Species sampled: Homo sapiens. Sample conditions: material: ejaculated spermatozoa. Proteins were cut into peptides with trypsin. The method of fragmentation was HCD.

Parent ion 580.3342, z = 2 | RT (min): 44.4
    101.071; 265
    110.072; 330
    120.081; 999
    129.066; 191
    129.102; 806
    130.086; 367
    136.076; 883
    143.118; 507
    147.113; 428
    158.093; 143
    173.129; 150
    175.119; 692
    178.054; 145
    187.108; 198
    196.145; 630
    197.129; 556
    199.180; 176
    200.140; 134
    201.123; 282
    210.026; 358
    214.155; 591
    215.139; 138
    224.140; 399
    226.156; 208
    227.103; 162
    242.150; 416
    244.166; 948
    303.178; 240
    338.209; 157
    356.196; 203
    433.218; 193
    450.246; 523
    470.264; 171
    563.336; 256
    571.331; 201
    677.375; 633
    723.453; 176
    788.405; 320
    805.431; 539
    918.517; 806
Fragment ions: imm(F) (120.08); y8 (918.52); y1 (175.12); y6 (677.38); a2 (214.16); y7 (805.43); y4 (450.25); b2 (242.15); b2-18 (224.14); y7-17 (788.41); a1 (101.07); y5 (563.34); y3 (303.18); int LQN (356.20); p-18^2+ (571.33); y4-17 (433.22); int GA (129.07); b3-17 (338.21); y1-17 (158.09)
Putative peptide: QLLQNIFGAR (confidence 0.99)
Modifications: none
Theoretical neutral mass: 1158.6509 Da
Mass error: +2.5 ppm
Share of listed intensity explained: 50%
Backbone bonds with an ion: 7 of 9
Species: Homo sapiens
Order taken from the database: Q1-L2, G8-A9